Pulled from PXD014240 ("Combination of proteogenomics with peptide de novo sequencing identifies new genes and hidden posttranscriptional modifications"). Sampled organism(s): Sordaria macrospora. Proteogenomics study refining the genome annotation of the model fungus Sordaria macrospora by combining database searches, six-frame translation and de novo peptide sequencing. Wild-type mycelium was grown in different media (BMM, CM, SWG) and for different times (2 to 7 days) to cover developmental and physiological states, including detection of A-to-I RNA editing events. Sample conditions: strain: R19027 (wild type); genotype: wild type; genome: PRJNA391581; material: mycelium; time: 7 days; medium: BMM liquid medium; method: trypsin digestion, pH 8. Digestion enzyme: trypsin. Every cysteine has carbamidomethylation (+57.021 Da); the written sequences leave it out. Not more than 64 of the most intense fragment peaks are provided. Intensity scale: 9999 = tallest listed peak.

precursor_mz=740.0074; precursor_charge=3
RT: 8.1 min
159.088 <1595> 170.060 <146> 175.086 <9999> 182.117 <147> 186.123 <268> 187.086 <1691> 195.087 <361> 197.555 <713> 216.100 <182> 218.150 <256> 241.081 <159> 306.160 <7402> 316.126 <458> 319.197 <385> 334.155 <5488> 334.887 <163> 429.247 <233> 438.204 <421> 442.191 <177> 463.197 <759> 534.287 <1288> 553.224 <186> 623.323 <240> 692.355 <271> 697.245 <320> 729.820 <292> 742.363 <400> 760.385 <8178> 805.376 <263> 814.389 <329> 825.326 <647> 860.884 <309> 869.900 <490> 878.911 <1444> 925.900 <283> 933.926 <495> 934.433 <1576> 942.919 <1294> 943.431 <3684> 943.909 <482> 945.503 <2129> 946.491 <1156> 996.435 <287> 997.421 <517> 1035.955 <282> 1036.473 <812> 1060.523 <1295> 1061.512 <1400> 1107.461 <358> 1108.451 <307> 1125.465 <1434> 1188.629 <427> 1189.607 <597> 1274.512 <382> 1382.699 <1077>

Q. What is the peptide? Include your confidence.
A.
  FWEEEDGHKDGKPESQTAK, probability 99%

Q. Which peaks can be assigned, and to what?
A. 218.150 is y2+ | 319.197 is y3+ | 534.287 is y5+ | 760.385 is y7+ | 945.503 is y9+ | 1060.523 is y10+ | 1188.629 is y11+ | 1382.699 is y13+ | 942.919 is y17++ | 1035.955 is y18++ | 334.155 is b2+ | 463.197 is b3+ | 729.820 is b12++ | 1036.473 is b18++ | 429.247 is y4-H2O+ | 742.363 is y7-H2O+ | 805.376 is y15-NH3++ | 869.900 is y16-NH3++ | 933.926 is y17-H2O++ | 934.433 is y17-NH3++ | 306.160 is a2+ | 186.123 is GK internal | 195.087 is GH internal | 316.126 is WE internal | 442.191 is PESQ internal

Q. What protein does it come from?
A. RTA1 domain protein (SMACR_03520, A0A8S9A5E0), residues 320 to 338.

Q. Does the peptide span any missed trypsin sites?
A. Yes: after K9 (1 in all).

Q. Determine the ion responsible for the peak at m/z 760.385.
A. m/z 760.385 is identified as y7+, representing the last 7 residues (PESQTAK), charge 1+.

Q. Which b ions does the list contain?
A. b2, b3, b12 and b18.